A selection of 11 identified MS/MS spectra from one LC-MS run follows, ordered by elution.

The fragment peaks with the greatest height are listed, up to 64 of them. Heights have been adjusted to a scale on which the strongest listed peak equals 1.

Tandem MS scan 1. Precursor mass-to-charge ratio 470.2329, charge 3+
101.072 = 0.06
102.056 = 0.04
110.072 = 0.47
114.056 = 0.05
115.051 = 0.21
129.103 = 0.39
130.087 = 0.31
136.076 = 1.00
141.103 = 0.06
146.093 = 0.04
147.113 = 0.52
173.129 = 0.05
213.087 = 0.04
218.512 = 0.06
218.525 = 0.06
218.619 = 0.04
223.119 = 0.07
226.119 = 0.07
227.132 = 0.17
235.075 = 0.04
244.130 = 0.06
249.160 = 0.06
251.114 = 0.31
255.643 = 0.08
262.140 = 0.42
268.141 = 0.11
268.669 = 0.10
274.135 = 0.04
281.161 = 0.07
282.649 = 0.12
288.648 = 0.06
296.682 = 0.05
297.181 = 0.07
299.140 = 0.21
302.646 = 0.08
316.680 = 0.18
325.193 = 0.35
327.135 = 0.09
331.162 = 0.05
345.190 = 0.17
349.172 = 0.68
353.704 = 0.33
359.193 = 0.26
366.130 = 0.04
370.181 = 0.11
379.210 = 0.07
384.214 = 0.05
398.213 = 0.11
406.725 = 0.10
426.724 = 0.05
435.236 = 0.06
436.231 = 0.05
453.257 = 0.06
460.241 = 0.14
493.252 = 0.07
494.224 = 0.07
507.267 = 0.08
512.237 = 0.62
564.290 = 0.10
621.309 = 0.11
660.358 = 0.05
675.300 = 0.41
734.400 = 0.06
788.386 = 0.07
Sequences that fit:
1. [Acetyl]-AHK[GG]QIYYSDK | 0.99
Modifications: acetylation on the N-terminus and a diglycine remnant of ubiquitin on K3
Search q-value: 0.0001
Order taken from the database: none
Assigned peaks:
101.072	immonium Q
110.072	immonium H
114.056	b1+
129.103	y1-H2O+
130.087	y1-NH3+
136.076	immonium Y
147.113	y1+
223.119	a2+
244.130	y2-H2O+
251.114	b2+
262.140	y2+
299.140	int YY-CO
302.646	b4-NH3++
327.135	int YY
331.162	y3-H2O+
349.172	y3+
366.130	int YSD
493.252	b3+
494.224	y4-H2O+
512.237	y4+
621.309	b4+
675.300	y5+
734.400	b5+
788.386	y6+

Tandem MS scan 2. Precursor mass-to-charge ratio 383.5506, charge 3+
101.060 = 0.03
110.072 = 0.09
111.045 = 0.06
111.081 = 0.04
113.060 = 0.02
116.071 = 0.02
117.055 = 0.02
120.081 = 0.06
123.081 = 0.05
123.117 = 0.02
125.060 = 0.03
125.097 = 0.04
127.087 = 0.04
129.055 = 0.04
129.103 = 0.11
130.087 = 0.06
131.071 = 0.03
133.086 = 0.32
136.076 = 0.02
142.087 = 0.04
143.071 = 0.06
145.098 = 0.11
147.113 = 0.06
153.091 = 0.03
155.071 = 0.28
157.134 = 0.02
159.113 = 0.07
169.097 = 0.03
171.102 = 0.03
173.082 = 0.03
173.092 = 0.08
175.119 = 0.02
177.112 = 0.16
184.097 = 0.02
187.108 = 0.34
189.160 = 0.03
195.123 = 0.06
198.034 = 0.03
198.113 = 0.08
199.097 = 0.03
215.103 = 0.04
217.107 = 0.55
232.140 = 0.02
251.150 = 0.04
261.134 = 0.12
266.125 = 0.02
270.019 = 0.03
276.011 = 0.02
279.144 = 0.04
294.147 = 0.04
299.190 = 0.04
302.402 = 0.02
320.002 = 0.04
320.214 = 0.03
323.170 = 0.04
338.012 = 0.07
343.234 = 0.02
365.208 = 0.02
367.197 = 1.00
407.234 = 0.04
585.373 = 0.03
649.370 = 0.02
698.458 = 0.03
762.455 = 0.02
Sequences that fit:
1. DVTALK[GG]IM[Oxidation]K | 0.90
Modifications: a diglycine remnant of ubiquitin on K6 and oxidation on M8
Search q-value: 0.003
Order taken from the database: D1-V2, T3-A4
Assigned peaks:
129.103	y1-H2O+
130.087	y1-NH3+
147.113	y1+
187.108	a2+
215.103	b2+
294.147	y2+
343.234	y3-CH4SO+
407.234	y3+
585.373	y4-CH4SO+
649.370	y4+
698.458	y5-CH4SO+
762.455	y5+

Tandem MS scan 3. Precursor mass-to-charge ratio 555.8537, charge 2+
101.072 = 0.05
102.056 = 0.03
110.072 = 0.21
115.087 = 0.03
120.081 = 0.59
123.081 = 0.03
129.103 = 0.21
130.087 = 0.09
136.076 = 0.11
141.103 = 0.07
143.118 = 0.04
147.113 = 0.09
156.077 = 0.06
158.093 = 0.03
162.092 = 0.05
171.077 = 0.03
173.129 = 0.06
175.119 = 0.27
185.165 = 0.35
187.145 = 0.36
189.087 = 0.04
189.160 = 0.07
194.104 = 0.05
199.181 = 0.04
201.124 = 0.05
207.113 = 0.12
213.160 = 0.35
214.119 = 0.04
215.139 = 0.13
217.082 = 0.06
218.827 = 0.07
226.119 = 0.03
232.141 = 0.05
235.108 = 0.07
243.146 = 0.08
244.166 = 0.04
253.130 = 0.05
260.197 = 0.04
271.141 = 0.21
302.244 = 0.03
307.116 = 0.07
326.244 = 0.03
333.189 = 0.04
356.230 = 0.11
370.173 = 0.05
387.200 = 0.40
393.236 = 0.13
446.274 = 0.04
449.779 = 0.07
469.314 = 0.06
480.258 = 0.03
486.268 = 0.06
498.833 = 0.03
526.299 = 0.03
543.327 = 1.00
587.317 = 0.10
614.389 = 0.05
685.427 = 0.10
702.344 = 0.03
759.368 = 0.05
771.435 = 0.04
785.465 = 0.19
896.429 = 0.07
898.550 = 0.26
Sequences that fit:
1. VLLK[GG]PLTGR | 0.99
Modifications: a diglycine remnant of ubiquitin on K4
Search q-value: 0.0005
Order taken from the database: V1-L2
Assigned peaks:
158.093	y1-NH3+
175.119	y1+
185.165	a2+
213.160	b2+
232.141	y2+
326.244	b3+
333.189	y3+
393.236	y6++
446.274	y4+
449.779	y7++
469.314	int LLK[GG]
526.299	y5-NH3+
543.327	y5+
785.465	y6+
898.550	y7+

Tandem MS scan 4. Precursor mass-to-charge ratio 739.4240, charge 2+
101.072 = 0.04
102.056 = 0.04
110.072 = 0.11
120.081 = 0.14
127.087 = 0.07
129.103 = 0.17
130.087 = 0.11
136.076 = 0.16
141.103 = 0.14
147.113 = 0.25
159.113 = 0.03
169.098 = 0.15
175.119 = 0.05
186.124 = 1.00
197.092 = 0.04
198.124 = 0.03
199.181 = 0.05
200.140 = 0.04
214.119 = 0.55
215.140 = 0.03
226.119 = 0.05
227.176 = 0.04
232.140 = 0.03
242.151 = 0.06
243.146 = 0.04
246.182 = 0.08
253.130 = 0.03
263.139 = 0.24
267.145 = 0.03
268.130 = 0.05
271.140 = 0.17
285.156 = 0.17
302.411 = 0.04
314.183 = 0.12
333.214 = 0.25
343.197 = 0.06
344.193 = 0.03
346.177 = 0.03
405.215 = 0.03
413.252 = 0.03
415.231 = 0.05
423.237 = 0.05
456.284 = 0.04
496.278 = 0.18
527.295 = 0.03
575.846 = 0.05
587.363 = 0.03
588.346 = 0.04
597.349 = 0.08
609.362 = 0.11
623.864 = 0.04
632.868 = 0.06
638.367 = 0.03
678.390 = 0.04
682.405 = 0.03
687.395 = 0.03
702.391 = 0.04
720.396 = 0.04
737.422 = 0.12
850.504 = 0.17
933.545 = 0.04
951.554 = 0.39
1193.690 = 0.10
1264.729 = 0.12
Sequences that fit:
1. NVAK[GG]TIQLYSVK | 0.99
Modifications: a diglycine remnant of ubiquitin on K4
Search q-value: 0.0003
Order taken from the database: none
Assigned peaks:
101.072	immonium Q
129.103	y1-H2O+
130.087	y1-NH3+
136.076	immonium Y
147.113	y1+
186.124	a2+
197.092	b2-NH3+
214.119	b2+
215.140	int TI
242.151	int IQ
246.182	y2+
267.145	b3-H2O+
268.130	b3-NH3+
285.156	b3+
314.183	int AK[GG]
333.214	y3+
343.197	int TIQ
344.193	int K[GG]T
405.215	int QLY
413.252	int VAK[GG]
415.231	int AK[GG]T
456.284	int TIQL
496.278	y4+
527.295	b4+
588.346	y9-H2O++
597.349	y9++
609.362	y5+
623.864	y10-H2O++
632.868	y10++
682.405	y11++
720.396	y6-NH3+
737.422	y6+
850.504	y7+
933.545	y8-H2O+
951.554	y8+
1193.690	y9+
1264.729	y10+

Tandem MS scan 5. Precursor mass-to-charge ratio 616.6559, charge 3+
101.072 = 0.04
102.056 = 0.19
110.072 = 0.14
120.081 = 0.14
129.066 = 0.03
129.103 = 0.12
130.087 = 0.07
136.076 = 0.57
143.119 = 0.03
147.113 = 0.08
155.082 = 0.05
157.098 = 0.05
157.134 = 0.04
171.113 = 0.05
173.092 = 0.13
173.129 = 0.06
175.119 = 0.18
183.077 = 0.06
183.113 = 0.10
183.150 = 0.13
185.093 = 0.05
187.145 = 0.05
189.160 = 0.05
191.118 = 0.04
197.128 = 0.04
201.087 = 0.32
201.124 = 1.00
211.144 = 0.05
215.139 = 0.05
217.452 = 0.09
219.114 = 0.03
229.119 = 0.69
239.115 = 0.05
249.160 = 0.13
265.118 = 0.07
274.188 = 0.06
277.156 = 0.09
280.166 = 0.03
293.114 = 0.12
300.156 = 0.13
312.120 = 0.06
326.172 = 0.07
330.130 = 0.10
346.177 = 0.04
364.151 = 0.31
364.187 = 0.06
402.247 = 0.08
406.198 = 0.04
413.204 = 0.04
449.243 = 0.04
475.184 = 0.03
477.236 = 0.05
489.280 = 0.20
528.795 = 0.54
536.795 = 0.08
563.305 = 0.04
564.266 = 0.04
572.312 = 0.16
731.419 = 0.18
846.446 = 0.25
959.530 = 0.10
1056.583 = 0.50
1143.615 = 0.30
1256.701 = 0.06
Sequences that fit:
1. VEAEYLSPLDK[GG]SQVR | 0.99
Modifications: a diglycine remnant of ubiquitin on K11
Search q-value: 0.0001
Order taken from the database: V1-E2, E4-Y5
Assigned peaks:
101.072	immonium Q
102.056	immonium E
136.076	immonium Y
157.098	int SP-CO
173.092	int EA-CO
175.119	y1+
183.077	int EA-H2O
183.150	int PL-CO
185.093	int SP
201.087	int EA
201.124	a2+
211.144	int PL
229.119	b2+
249.160	int YL-CO
265.118	int EY-CO
274.188	y2+
277.156	int YL
293.114	int EY
300.156	b3+
312.120	int EAE-H2O
326.172	int PLD
330.130	int EAE
346.177	int YLS-H2O
364.151	int AEY
364.187	int YLS
402.247	y3+
406.198	int EYL
413.204	int SPLD
477.236	int AEYL
489.280	y4+
528.795	y8++
563.305	y9-H2O++
572.312	y9++
731.419	y5+
846.446	y6+
959.530	y7+
1056.583	y8+
1143.615	y9+
1256.701	y10+

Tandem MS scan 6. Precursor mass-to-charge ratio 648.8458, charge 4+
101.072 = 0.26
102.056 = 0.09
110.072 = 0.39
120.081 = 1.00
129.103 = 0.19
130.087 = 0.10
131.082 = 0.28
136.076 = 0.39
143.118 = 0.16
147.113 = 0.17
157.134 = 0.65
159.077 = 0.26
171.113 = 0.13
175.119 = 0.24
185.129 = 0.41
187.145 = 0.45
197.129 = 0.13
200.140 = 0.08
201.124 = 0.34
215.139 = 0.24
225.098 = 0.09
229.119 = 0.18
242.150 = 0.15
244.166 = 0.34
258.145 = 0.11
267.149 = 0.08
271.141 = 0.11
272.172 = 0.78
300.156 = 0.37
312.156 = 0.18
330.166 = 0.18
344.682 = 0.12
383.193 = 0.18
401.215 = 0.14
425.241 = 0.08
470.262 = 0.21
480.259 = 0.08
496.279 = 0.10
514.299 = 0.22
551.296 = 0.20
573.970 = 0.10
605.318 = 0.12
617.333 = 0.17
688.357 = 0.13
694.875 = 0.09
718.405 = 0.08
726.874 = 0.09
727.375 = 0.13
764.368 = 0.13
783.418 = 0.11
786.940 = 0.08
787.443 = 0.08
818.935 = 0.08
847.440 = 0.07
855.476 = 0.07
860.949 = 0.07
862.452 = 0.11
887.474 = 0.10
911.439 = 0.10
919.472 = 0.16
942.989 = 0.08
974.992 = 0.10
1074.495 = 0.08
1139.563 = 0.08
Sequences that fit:
1. IADLTLQNSAIK[GG]AHM[Oxidation]NNIIEPR | 0.99
Modifications: a diglycine remnant of ubiquitin on K12 and oxidation on M15
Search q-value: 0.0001
Order taken from the database: I1-A2, T5-Q7, K12-A13, H14-M15, N16-I18
Assigned peaks:
101.072	immonium Q
102.056	immonium E
110.072	immonium H
157.134	a2+
175.119	y1+
185.129	b2+
272.172	y2+
300.156	b3+
312.156	int DLT-H2O
330.166	int DLT
401.215	y3+
470.262	int NIIE
496.279	b5-H2O+
514.299	y4+
694.875	y11-CH4SO++
718.405	b13-H2O++
726.874	y11++
727.375	y18+++
783.418	y12++
786.940	y13-CH4SO++
787.443	y13-CH4SO++ iso1
818.935	y13++
855.476	y7+
862.452	y14++
887.474	y15-CH4SO++
919.472	y15++
974.992	b17-NH3++
1139.563	y9+

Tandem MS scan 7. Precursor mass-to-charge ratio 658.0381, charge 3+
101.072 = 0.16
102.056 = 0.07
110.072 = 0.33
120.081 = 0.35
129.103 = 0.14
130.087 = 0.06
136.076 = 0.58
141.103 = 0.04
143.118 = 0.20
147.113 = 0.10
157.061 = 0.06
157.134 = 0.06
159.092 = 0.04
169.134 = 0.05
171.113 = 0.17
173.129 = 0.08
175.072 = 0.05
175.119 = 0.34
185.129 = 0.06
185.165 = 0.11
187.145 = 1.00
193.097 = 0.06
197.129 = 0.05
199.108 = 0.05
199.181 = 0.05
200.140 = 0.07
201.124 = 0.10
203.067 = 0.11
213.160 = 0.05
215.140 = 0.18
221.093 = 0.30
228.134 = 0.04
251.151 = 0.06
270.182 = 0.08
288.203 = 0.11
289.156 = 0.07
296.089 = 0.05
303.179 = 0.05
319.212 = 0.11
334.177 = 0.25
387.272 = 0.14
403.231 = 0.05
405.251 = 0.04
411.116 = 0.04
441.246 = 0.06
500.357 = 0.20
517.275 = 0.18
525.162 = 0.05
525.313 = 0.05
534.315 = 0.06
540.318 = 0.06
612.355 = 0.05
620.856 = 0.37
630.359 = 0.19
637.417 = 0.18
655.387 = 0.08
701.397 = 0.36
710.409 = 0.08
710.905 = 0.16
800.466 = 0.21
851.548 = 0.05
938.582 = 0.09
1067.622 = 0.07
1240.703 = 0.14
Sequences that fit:
1. YGLVGLEPTK[GG]VALNVER | 0.90
Modifications: a diglycine remnant of ubiquitin on K10
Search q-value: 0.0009
Order taken from the database: Y1-G2, V4-E7, P8-K10, V15-E16
Assigned peaks:
102.056	immonium E
136.076	immonium Y
175.119	y1+
193.097	a2+
221.093	b2+
270.182	int GLV
334.177	b3+
403.231	y3+
441.246	int PTK[GG]
517.275	y4+
540.318	int PTK[GG]V
620.856	y10++
630.359	y5+
701.397	y6+
800.466	y7+
1240.703	y10+

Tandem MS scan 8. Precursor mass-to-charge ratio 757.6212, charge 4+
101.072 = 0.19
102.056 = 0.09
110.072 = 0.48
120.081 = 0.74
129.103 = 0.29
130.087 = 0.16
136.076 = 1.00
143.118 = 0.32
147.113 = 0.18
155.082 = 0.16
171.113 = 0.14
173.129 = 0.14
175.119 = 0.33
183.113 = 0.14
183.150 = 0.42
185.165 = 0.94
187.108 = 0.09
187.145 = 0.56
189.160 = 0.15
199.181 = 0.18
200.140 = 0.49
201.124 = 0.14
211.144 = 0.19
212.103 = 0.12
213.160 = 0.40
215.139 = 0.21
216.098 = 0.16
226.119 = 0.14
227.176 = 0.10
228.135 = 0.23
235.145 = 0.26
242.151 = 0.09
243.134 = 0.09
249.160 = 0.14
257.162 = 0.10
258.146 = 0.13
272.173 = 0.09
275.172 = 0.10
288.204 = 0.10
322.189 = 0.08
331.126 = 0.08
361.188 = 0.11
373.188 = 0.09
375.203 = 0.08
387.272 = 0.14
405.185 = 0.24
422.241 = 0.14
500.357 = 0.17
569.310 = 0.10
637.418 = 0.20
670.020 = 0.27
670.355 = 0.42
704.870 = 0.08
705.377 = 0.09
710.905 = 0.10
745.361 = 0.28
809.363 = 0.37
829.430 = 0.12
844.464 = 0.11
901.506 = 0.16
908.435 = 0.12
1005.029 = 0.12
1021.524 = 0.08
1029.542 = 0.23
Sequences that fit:
1. NLFEDQNTLTSIC[Carbamidomethyl]EK[GG]VIVPNM[Oxidation]EFR | 0.90
Modifications: carbamidomethylation on C13, a diglycine remnant of ubiquitin on K15 and oxidation on M21
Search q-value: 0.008
Order taken from the database: N1-L2, E4-V16, P19-M21
Assigned peaks:
101.072	immonium Q
102.056	immonium E
120.081	immonium F
175.119	y1+
200.140	a2+
226.119	y3++
228.135	b2+
322.189	y2+
373.188	y6-CH4SO++
375.203	b3+
405.185	y6++
745.361	y6-CH4SO+
809.363	y6+
908.435	y7+
1021.524	y8+

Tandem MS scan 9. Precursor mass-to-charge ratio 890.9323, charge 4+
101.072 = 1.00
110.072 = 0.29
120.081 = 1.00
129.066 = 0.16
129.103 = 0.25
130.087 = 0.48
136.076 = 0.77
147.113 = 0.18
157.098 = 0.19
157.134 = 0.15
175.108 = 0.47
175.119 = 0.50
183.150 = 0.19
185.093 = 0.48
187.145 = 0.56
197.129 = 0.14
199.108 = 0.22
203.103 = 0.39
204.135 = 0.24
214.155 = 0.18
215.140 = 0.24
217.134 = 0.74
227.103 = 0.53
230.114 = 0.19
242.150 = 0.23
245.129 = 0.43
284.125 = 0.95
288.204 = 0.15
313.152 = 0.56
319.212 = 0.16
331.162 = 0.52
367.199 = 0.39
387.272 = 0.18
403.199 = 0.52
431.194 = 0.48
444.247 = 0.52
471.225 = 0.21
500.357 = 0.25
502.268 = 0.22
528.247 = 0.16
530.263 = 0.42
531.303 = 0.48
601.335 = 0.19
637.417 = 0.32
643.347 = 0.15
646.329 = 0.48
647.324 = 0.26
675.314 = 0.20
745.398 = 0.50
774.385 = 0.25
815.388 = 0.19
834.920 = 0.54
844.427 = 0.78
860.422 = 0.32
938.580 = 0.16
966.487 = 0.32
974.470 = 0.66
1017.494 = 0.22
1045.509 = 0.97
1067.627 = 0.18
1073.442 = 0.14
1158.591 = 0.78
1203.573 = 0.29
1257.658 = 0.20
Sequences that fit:
1. TTQLIEM[Oxidation]LHADM[Oxidation]NVPFPEGFVIANDVDNK[GG]R | 0.90
Modifications: oxidation on M7, oxidation on M12 and a diglycine remnant of ubiquitin on K29
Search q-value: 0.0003
Order taken from the database: I5-V14, P15-F16, P17-F20, N28-K29
Assigned peaks:
101.072	immonium Q
110.072	immonium H
120.081	immonium F
175.108	a2+
175.119	y1+
185.093	b2-H2O+
197.129	int VP
199.108	int PE-CO
203.103	b2+
214.155	int QL-CO
217.134	int PF-CO
227.103	int PE
230.114	int TQ
242.150	int QL
245.129	int PF
284.125	int PEG
313.152	b3-H2O+
331.162	b3+
431.194	int FPEG
444.247	b4+
471.225	int PFPE
528.247	int PFPEG
530.263	int PEGFV
531.303	y3+
643.347	int PEGFVI
646.329	y4+
675.314	int PFPEGF
745.398	y5+
815.388	b14++
844.427	y14++
860.422	y6+
966.487	y16++
974.470	y7+
1045.509	y8+
1158.591	y9+
1257.658	y10+

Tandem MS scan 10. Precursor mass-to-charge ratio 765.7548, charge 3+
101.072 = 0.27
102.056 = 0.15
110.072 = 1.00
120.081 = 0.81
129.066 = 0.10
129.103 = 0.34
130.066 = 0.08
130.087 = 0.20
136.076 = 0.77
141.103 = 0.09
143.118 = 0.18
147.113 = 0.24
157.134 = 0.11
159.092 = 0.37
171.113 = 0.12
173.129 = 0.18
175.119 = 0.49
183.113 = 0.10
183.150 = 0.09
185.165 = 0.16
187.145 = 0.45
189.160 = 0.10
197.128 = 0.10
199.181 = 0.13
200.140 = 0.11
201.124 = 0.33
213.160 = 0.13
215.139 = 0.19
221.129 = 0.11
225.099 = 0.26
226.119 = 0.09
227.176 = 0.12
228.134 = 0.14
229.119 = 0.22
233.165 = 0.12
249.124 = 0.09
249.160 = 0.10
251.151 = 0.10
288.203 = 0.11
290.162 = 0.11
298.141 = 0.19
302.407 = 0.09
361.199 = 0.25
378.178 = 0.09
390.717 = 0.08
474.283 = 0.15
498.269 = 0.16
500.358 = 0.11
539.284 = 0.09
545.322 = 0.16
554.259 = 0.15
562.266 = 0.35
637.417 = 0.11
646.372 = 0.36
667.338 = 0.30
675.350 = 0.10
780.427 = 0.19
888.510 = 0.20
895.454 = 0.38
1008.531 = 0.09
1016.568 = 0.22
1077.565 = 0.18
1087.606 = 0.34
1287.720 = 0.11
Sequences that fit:
1. HSLSELIDISIAQK[GG]TAIWR | 0.99
Modifications: a diglycine remnant of ubiquitin on K14
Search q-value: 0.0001
Order taken from the database: H1-S2, L3-E5, S10-I11
Assigned peaks:
101.072	immonium Q
102.056	immonium E
110.072	immonium H
159.092	immonium W
173.129	int SL-CO
175.119	y1+
183.113	int SL-H2O
199.181	int LI-CO
201.124	int SL
225.099	b2+
227.176	int LI
229.119	int ID
361.199	y2+
390.717	b7++
474.283	y3+
539.284	b10-H2O++
545.322	y4+
554.259	b5+
646.372	y5+
667.338	b6+
780.427	b7+
888.510	y6+
895.454	b8+
1008.531	b9+
1016.568	y7+
1077.565	b10-H2O+
1087.606	y8+
1287.720	y10+

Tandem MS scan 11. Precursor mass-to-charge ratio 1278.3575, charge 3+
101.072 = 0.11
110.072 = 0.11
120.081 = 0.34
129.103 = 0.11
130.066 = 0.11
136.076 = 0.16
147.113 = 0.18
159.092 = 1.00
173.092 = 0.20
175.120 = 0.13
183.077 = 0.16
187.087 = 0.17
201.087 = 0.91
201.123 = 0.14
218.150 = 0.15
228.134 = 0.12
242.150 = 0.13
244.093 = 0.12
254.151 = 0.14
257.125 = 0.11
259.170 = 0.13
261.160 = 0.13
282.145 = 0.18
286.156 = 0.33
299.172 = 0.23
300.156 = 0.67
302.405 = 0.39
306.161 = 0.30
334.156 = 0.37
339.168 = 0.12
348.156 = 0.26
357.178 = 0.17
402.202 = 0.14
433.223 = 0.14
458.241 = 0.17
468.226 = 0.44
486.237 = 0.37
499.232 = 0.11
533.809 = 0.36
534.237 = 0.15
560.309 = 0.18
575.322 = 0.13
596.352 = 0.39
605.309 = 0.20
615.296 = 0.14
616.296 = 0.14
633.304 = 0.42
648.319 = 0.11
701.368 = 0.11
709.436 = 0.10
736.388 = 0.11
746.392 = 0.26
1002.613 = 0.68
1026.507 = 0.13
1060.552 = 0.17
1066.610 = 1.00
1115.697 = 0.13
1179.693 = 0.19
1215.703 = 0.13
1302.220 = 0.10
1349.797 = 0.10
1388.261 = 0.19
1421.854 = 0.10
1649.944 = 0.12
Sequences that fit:
1. EAVWFLSNITAGNQQQVQAVIDAGLIPM[Oxidation]IIHQLAK | 0.90
Modifications: oxidation on M28
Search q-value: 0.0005
Order taken from the database: E1-A2, S7-I9, T10-A23, G24-L25, P27-I29, H31-L33
Assigned peaks:
101.072	immonium Q
110.072	immonium H
120.081	immonium F
129.103	y1-H2O+
147.113	y1+
159.092	immonium W
173.092	a2+
183.077	b2-H2O+
201.087	b2+
201.123	y2-NH3+
218.150	y2+
228.134	int NI
242.150	int QL
244.093	int DAG
257.125	int QQ
261.160	int FL
282.145	b3-H2O+
286.156	int VW
299.172	int VQA
300.156	b3+
306.161	int WF-CO
334.156	int WF
357.178	int IDAG
433.223	int VWF
458.241	a4+
468.226	b4-H2O+
486.237	b4+
533.809	y9++
596.352	y5+
605.309	a5+
615.296	b5-H2O+
633.304	b5+
709.436	y6+
746.392	b6+
1002.613	y9-CH4SO+
1060.552	b9+
1066.610	y9+
1115.697	y10-CH4SO+
1179.693	y10+
1349.797	y12+

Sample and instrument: Derived from Homo sapiens. Recorded for this sample: strain: U2OS; material: cells; treatment: MG132 (proteasome inhibitor); dose: 10 µM; time: 4 h; medium: DMEM with 10% fetal bovine serum; extract: diGly (K-ε-GG) antibody enrichment; fraction: pool P2. The protease here was trypsin. How were the spectra acquired? On Q Exactive, using HCD.